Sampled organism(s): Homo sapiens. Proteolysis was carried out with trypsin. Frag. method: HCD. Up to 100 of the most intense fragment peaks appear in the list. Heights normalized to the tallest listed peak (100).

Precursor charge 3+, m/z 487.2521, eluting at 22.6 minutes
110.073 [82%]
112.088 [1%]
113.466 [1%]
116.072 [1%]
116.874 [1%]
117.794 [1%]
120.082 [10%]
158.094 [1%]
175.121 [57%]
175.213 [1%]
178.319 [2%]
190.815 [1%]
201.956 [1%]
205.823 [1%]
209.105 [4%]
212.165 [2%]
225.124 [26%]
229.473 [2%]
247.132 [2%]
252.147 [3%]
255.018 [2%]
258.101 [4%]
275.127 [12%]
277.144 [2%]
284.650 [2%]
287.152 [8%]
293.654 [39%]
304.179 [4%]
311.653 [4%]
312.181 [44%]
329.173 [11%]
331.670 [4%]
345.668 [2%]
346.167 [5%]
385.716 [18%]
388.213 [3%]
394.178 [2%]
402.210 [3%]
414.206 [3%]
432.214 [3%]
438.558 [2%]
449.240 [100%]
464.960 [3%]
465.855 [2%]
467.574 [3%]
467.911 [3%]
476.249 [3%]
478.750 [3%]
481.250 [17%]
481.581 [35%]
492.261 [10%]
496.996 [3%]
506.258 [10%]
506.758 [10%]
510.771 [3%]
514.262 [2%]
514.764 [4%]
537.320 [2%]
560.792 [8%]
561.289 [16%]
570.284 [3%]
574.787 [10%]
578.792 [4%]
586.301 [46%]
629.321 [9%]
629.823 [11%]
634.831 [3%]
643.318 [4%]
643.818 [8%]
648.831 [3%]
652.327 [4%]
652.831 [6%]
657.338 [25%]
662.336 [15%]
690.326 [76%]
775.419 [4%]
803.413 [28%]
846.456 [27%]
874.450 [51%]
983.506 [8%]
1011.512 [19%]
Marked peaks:
immonium H	110.073
immonium R-NH3	112.088
immonium F	120.082
y1-NH3+	158.094
y1+	175.121
int. AH	209.105
y3++	225.124
int. HH-CO	247.132
int. HH	275.127
b2-NH3+	287.152
y4++	293.654
b2+	304.179
y2+	312.181
y5++	329.173
b6++	345.668
int. AHH	346.167
y6++	385.716
b7++	402.210
y3-NH3+	432.214
y3+	449.240
y8++	478.750
precursor-H2O+++	481.250
precursor-NH3+++	481.581
b9++	506.258
b9++ 13C	506.758
y9++	514.262
b5+	561.289
b10++	574.787
y10++	578.792
y4+	586.301
b11++	643.318
y5+	657.338
a6+	662.336
b6+	690.326
a7+	775.419
b7+	803.413
a8+	846.456
b8+	874.450
b9+	1011.512
Match: FREAGELAHHHR - almost certain
PTMs: none; Theoretical neutral mass: 1458.7229 Da; Intensity explained: 85%; Backbone bonds with an ion: 10 of 11; From protein: Zinc finger protein 524 (ZNF524, Q96C55); Position in protein: 179-190; Measured neutral mass: 1458.734 Da